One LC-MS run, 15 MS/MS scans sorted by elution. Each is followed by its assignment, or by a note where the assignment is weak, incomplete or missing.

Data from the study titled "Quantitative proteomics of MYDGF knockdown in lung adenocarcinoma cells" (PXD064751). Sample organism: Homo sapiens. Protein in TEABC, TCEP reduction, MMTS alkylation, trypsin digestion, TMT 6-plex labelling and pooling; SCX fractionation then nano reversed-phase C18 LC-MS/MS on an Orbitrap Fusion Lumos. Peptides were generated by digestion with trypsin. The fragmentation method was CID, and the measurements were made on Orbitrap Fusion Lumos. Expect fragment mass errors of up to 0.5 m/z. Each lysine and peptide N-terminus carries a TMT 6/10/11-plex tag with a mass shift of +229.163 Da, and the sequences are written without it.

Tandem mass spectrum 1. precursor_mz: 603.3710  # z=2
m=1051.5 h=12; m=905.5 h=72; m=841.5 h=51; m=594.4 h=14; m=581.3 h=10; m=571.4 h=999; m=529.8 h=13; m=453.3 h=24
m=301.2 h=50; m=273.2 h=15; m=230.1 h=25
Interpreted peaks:
* 905.5 = y6
* 453.3 = y6++
* 301.2 = b1 +A
* 273.2 = a1
Shortlist:
  APALM[+15.9949]TK (60%)

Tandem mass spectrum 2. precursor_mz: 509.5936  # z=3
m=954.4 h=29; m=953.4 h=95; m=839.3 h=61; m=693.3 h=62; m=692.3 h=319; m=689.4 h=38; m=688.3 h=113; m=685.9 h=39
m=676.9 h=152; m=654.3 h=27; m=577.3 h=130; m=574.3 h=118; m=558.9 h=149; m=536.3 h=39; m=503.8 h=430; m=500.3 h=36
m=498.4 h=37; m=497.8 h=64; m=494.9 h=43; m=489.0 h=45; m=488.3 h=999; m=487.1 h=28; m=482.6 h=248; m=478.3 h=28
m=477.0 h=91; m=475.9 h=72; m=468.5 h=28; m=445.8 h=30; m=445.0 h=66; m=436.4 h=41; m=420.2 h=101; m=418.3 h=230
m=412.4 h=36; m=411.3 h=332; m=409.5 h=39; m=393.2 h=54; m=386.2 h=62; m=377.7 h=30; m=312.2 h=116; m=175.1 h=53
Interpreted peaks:
* 175.1 = y1 +R
* 312.2 = y2 +H
* 411.3 = y3 +V
* 574.3 = y4 +Y
* 688.3 = y5 +N
* 418.3 = y6++ +M[+15.9949]
* 475.9 = y7++ +D
* 577.3 = b3 +YLA
* 692.3 = b4 +D
* 839.3 = b5 +M[+15.9949]
* 420.2 = b5++
* 953.4 = b6 +N
* 477.0 = b6++
* 676.9 = b9++ +YVH
* 488.3 = b2-H2O
* 478.3 = a2
* 558.9 = b7++ or y9-H2O++
* 503.8 = precursor-H2O+++
* 412.4 = y3 iso1
* 689.4 = y5 iso1
* 693.3 = b4 iso1
* 954.4 = b6 iso1
Shortlist:
  YLADM[+15.9949]NYVHR (99%)
Modified residues: oxidation on M5 | Monoisotopic mass: 1525.7550 Da | Backbone bonds with an ion: 7 of 9 | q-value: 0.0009 | Protein: Ephrin type-B receptor 2 (EPHB2, P29323) | Protein positions: 736-745 | Stretches of unproven order: Y1-A3

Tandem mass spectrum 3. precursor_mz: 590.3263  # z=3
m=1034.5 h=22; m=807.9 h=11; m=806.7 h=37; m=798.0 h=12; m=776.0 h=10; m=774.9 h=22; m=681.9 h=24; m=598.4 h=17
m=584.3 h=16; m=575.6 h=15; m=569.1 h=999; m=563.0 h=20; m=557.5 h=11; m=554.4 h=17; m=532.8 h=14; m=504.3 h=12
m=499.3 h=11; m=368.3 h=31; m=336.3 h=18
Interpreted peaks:
* 368.3 = y6++
* 1034.5 = b8
Shortlist:
  GIVVYTGDRTVM[+15.9949]GR (90%)
Modified residues: oxidation on M12 | Monoisotopic mass: 1767.9504 Da | Backbone bonds with an ion: 1 of 13 | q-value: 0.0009 | Protein: Sodium/potassium-transporting ATPase subunit alpha-1 (ATP1A1, P05023) | Protein positions: 256-269 | Stretches of unproven order: G1-D8, R9-R14

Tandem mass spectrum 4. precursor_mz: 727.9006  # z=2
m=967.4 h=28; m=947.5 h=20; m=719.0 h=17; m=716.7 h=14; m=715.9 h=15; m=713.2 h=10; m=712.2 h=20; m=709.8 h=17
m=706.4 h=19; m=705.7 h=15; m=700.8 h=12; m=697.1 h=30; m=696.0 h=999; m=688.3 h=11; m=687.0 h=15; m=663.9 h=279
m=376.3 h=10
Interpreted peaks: nothing assigned
Shortlist:
  M[+15.9949]LQAM[+15.9949]GWK (60%)

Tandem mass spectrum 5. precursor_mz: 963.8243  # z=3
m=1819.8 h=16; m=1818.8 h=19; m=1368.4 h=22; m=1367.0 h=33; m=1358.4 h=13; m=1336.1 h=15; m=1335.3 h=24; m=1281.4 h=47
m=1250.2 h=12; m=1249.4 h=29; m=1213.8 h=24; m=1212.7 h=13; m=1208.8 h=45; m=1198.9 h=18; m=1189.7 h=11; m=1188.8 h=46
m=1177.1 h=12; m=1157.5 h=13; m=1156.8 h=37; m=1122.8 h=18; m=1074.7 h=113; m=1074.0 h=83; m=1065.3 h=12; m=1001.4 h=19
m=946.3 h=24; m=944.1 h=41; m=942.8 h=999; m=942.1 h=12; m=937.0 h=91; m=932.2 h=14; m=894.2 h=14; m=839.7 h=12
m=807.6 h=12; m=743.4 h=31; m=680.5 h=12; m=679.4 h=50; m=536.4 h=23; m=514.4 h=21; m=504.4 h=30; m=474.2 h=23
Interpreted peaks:
* 743.4 = y4
* 536.4 = y7++ +RGD
* 1188.8 = y19++
* 1281.4 = y21++ +AN
* 514.4 = b3 +VAN
* 1212.7 = b10
* 1818.8 = b15
* 1074.0 = b18++ +RGD
* 1819.8 = b15 iso1
Shortlist:
  VANPSGNLTETYVQDRGDGM[+15.9949]YK (60%)

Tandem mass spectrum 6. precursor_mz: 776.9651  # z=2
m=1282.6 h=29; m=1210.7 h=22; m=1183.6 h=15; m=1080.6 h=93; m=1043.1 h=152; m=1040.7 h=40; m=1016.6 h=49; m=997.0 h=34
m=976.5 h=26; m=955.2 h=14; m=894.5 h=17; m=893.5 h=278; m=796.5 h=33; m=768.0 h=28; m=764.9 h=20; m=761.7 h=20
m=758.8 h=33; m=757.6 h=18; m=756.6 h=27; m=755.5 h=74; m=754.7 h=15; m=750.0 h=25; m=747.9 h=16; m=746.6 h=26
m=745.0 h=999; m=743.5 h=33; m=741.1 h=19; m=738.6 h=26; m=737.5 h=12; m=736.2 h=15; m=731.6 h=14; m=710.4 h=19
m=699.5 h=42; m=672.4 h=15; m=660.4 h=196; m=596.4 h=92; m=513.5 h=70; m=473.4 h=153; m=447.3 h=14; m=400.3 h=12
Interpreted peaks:
* 473.4 = y2 +PK
* 699.5 = y4 +PE
* 796.5 = y5 +P
* 893.5 = y6 +P
* 1040.7 = y7 +M[+15.9949]
* 1210.7 = y9 +GL
* 400.3 = b2 +LG
* 513.5 = b3 +L
* 660.4 = b4 +M[+15.9949]
* 1080.6 = b8
* 768.0 = precursor-H2O++
* 894.5 = y6 iso1
Shortlist:
  LGLM[+15.9949]PPPEPK (99%)
Modified residues: oxidation on M4 | Monoisotopic mass: 1551.9100 Da | Backbone bonds with an ion: 7 of 9 | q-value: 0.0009 | Protein: U4/U6 small nuclear ribonucleoprotein Prp3 (PRPF3, O43395) | Protein positions: 466-475 | Stretches of unproven order: P7-E8, P9-K10

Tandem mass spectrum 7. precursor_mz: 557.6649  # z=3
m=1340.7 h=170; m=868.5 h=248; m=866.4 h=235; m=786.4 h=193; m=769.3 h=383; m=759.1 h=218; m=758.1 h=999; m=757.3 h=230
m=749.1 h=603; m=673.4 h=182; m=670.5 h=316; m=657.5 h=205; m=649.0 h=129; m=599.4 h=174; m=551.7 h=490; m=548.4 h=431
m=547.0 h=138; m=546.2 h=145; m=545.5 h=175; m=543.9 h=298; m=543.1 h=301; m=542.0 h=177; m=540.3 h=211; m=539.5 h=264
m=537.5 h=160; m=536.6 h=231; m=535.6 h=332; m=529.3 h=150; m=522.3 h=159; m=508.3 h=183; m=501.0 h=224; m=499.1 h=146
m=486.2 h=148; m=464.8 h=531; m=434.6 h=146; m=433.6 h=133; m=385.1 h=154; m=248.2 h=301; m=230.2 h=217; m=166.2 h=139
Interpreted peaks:
* 166.2 = y2++ +RR
* 501.0 = y8++
* 657.5 = y12++
* 486.2 = b3 +QAG
* 599.4 = b4 +L
* 670.5 = b5 +A
* 769.3 = b6 +V
* 385.1 = b6++
* 868.5 = b7 +V
* 434.6 = b7++
* 1340.7 = b11
* 749.1 = b12++ +R
* 673.4 = y5-NH3
* 786.4 = y6-NH3
* 551.7 = precursor-H2O+++
Shortlist:
  QAGLAVVLETERR (99%)
Modified residues: only the fixed ones | Monoisotopic mass: 1669.9678 Da | Backbone bonds with an ion: 8 of 12 | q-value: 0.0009 | Protein: Zinc finger protein 318 (ZNF318, Q5VUA4) | Protein positions: 1183-1195 | Stretches of unproven order: A2-G3, L8-E11

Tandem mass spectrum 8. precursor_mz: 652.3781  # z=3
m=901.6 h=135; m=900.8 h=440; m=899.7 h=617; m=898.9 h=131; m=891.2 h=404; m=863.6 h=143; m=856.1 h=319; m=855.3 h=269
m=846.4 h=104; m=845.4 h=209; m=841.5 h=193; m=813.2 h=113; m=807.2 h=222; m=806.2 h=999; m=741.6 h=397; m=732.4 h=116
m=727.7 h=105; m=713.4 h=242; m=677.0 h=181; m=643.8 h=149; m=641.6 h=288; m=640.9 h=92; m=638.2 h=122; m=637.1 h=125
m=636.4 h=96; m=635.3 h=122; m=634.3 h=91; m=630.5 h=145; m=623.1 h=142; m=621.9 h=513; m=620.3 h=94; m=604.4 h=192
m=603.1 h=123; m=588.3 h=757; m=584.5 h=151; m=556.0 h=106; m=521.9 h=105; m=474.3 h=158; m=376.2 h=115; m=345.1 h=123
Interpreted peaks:
* 345.1 = y3 +VAR
* 474.3 = y4 +E
* 732.4 = y6 +EE
* 845.4 = y7 +L
* 621.9 = y10++ +QLR
* 584.5 = b3 +LQL
* 713.4 = b4 +E
* 841.5 = b5 +Q
* 556.0 = b7++ +LR
* 677.0 = b9++ +LE
* 741.6 = b10++ +E
* 806.2 = b11++ +E
* 891.2 = b13++ +VA
* 846.4 = y7 iso1
Shortlist:
  LQLEQLRLEEEVAR (99%)
Modified residues: only the fixed ones | Monoisotopic mass: 1954.1050 Da | Backbone bonds with an ion: 9 of 13 | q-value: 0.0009 | Protein: Inositol 1,4,5-trisphosphate receptor-interacting protein (ITPRIP, Q8IWB1) | Protein positions: 48-61 | Stretches of unproven order: L1-L3, L6-R7, V12-A13

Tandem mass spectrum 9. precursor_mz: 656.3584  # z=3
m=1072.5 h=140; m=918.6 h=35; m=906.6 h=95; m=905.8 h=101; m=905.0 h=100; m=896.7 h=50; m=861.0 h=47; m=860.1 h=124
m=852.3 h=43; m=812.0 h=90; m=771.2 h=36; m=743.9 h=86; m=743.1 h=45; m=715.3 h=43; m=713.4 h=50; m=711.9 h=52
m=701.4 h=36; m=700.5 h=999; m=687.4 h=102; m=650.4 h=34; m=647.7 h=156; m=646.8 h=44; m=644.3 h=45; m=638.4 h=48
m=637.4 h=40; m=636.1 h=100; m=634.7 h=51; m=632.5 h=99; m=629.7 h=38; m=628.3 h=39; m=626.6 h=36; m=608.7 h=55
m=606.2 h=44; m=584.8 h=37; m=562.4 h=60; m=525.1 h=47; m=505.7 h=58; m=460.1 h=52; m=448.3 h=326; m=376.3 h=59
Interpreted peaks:
* 376.3 = y1 +K
* 562.4 = y2 +W
* 812.0 = y11++
* 918.6 = b6
* 638.4 = b4-H2O
* 647.7 = y8-H2O++ or y8-NH3++
Shortlist:
  DVIVDFTQEEWK (90%)
Modified residues: only the fixed ones | Monoisotopic mass: 1966.0453 Da | Backbone bonds with an ion: 4 of 11 | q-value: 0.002 | Protein: Zinc finger protein 184 (ZNF184, Q99676) | Protein positions: 32-43 | Stretches of unproven order: V2-F6, T7-E10

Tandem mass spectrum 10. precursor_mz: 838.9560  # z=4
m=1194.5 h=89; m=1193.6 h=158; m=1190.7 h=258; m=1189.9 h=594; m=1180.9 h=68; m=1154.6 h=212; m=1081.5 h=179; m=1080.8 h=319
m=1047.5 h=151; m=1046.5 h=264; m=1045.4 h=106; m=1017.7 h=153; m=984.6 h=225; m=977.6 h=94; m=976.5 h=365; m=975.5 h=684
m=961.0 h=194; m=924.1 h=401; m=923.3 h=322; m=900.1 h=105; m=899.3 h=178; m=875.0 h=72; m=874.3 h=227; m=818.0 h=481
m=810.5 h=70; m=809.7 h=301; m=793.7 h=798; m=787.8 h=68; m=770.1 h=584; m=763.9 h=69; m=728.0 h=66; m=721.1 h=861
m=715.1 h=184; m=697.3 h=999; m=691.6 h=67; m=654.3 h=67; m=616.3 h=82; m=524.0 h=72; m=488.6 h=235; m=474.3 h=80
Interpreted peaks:
* 474.3 = y4
* 975.5 = y8
* 488.6 = y8++
* 1046.5 = y9 +A
* 524.0 = y9++
* 1193.6 = y10 +F
* 697.3 = y12++ +EA
* 809.7 = b11++
* 874.3 = b12++ +E
* 923.3 = b13++ +V
* 1045.4 = b15++ +NE
* 1080.8 = b16++ +A
* 1189.9 = b18++ +FA
* 1180.9 = b18-H2O++
* 976.5 = y8 iso1
* 1047.5 = y9 iso1
* 1194.5 = y10 iso1
Shortlist:
  AGLSLKDM[+15.9949]DLVEVNEAFAPQYLAVER (90%)
Modified residues: oxidation on M8 | Monoisotopic mass: 3351.7790 Da | Backbone bonds with an ion: 9 of 25 | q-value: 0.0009 | Protein: 3-ketoacyl-CoA thiolase, mitochondrial (ACAA2, P42765) | Protein positions: 307-332 | Stretches of unproven order: A1-V11, P19-L22, A23-R26

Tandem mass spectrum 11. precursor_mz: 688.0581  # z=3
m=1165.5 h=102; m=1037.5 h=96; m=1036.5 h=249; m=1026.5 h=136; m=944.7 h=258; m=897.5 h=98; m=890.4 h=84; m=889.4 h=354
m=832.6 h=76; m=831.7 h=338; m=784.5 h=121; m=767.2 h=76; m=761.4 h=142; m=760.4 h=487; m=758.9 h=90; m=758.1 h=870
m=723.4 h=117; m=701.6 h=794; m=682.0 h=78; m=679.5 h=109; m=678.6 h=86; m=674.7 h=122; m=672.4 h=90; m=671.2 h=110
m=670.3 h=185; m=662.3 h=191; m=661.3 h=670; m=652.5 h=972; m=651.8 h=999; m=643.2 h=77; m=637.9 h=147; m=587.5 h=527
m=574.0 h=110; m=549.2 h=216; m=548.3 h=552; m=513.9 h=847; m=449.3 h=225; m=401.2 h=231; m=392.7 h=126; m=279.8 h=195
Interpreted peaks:
* 401.2 = y3 +PER
* 548.3 = y4 +F
* 661.3 = y5 +I
* 760.4 = y6 +V
* 889.4 = y7 +E
* 1036.5 = y8 +F
* 1165.5 = y9 +E
* 279.8 = b3++ +RGD
* 784.5 = b5 +LI
* 392.7 = b5++
* 897.5 = b6 +I
* 449.3 = b6++
* 1026.5 = b7 +E
* 513.9 = b7++
* 587.5 = b8++ +F
* 651.8 = b9++ +E
* 701.6 = b10++ +V
* 758.1 = b11++ +I
* 831.7 = b12++ +F
* 944.7 = b14++ +PE
* 682.0 = precursor-H2O+++
* 549.2 = y4 iso1
* 662.3 = y5 iso1
* 761.4 = y6 iso1
* 890.4 = y7 iso1
* 1037.5 = y8 iso1
Shortlist:
  RGDLIIEFEVIFPER (99%)
Modified residues: only the fixed ones | Monoisotopic mass: 2061.1462 Da | Backbone bonds with an ion: 10 of 14 | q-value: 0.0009 | Protein: DnaJ homolog subfamily B member 1 (DNAJB1, P25685) | Protein positions: 311-325 | Stretches of unproven order: R1-D3, P13-E14

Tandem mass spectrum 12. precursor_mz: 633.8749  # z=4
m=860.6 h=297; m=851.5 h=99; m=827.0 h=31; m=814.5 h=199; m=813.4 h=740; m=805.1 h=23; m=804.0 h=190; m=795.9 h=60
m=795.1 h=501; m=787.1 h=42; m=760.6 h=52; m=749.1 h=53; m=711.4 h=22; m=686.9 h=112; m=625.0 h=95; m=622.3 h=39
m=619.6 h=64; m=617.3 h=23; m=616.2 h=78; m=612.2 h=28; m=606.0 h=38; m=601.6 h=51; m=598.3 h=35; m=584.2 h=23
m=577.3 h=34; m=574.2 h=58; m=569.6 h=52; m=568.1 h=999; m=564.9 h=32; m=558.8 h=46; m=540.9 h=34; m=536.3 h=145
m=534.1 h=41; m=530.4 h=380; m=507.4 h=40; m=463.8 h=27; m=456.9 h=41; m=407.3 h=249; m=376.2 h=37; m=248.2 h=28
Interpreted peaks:
* 601.6 = y5
* 813.4 = y7 +PD
* 407.3 = y7++
* 795.1 = y14++
* 686.9 = b8++
* 760.6 = b9++ +F
* 804.0 = b10++ +S
* 860.6 = b11++ +I
* 851.5 = b11-H2O++
* 814.5 = y7 iso1
Shortlist:
  EKLDSVIEFSIPDSLLIR (90%)
Modified residues: only the fixed ones | Monoisotopic mass: 2531.4616 Da | Backbone bonds with an ion: 6 of 17 | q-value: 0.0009 | Protein: Adenylate kinase 2, mitochondrial (AK2, P54819) | Protein positions: 120-137 | Stretches of unproven order: E1-D4, S5-E8, P12-D13, S14-R18

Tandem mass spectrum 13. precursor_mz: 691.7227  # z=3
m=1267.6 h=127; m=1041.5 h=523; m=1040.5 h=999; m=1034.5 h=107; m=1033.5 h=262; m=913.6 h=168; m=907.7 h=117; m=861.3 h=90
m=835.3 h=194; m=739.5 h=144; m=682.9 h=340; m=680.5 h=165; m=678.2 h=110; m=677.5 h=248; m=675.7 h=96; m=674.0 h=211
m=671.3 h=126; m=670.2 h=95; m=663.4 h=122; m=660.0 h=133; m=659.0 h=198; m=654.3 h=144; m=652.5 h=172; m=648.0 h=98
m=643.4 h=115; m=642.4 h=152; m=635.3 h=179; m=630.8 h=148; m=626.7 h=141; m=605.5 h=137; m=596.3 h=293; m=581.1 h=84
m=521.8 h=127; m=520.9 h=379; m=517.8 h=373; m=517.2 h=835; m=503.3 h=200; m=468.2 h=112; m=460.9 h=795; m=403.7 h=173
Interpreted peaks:
* 1040.5 = y8
* 520.9 = y8++
* 1267.6 = y10 +NI
* 739.5 = y12++ +PI
* 468.2 = b2 +TH
* 596.3 = b3 +Q
* 403.7 = b5++ +PI
* 460.9 = b6++ +N
* 1033.5 = b7 +I
* 517.2 = b7++
* 1034.5 = b7 iso1
* 1041.5 = y8 iso1
Shortlist:
  THQPINIPFFDVFLR (90%)
Modified residues: only the fixed ones | Monoisotopic mass: 2072.1410 Da | Backbone bonds with an ion: 5 of 14 | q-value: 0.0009 | Stretches of unproven order: T1-H2, P4-I5, P8-R15

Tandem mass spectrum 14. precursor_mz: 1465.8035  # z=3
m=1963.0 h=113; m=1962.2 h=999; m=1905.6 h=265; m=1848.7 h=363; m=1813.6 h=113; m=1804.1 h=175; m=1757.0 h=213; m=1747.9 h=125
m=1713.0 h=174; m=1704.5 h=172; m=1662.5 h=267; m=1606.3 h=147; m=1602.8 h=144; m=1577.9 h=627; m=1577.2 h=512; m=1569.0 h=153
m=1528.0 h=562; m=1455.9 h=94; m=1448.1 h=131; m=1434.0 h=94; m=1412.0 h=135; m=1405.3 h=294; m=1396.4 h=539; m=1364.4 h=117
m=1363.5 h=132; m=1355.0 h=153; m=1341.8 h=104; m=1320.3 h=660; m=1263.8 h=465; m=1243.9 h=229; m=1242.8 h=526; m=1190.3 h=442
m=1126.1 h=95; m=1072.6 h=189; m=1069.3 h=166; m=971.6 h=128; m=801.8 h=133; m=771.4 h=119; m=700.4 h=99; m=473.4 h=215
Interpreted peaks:
* 473.4 = y2 +PK
* 700.4 = y4 +NL
* 771.4 = y5 +A
* 971.6 = y7 +SI
* 1072.6 = y8 +T
* 1242.8 = y10 +GL
* 1341.8 = y11 +V
* 1455.9 = y12 +N
* 1569.0 = y13 +I
* 1757.0 = y15 +ST
* 1602.8 = b11
* 801.8 = b11++
* 1069.3 = b15++
* 1190.3 = b17++ +LE
* 1263.8 = b18++ +F
* 1320.3 = b19++ +L
* 1363.5 = b20++ +S
* 1528.0 = b23++ +TIN
* 1577.2 = b24++ +V
* 1606.3 = b25++ +G
* 1662.5 = b26++ +L
* 1713.0 = b27++ +T
* 1848.7 = b30++ +SIA
* 1905.6 = b31++ +N
* 1962.2 = b32++ +L
* 1405.3 = b21-H2O++
* 1804.1 = b29-H2O++
* 1747.9 = b28-NH3++ or b28-H2O++
* 1243.9 = y10 iso1
Shortlist:
  SNEGKLEGLTDEFEELEFLSTINVGLTSIANLPK (99%)
Modified residues: only the fixed ones | Monoisotopic mass: 4394.3717 Da | Backbone bonds with an ion: 17 of 33 | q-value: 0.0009 | Protein: Acidic leucine-rich nuclear phosphoprotein 32 family member A (ANP32A, P39687) | Protein positions: 29-62 | Stretches of unproven order: S1-D11, E12-E15, L16-E17, S28-I29, P33-K34

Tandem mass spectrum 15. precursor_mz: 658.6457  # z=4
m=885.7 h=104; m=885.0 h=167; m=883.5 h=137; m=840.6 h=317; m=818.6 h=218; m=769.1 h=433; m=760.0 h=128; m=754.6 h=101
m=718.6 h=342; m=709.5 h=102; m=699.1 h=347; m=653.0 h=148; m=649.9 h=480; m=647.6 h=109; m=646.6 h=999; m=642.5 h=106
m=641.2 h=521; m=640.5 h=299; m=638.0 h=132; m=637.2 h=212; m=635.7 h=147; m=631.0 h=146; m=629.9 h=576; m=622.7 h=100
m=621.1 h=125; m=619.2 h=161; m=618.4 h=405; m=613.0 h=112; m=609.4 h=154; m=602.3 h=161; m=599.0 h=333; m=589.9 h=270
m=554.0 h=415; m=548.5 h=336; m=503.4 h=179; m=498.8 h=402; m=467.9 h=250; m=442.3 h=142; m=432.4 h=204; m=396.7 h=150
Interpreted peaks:
* 432.4 = y5++
* 467.9 = y6++ +A
* 503.4 = y7++ +A
* 554.0 = y8++ +T
* 618.4 = y9++ +E
* 718.6 = y11++ +LS
* 769.1 = y12++ +T
* 818.6 = y13++ +V
* 883.5 = b6
* 699.1 = b11++
* 885.0 = b15++
* 646.6 = b10-H2O++
* 754.6 = b12-H2O++
* 840.6 = b14-H2O++
Shortlist:
  QLALEVIVTLSETAAAM[+15.9949]LRK (99%)
Modified residues: oxidation on M17 | Monoisotopic mass: 2630.5447 Da | Backbone bonds with an ion: 9 of 19 | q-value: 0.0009 | Protein: Importin-5 (IPO5, O00410) | Protein positions: 277-296 | Stretches of unproven order: Q1-V6, L10-S11, A16-K20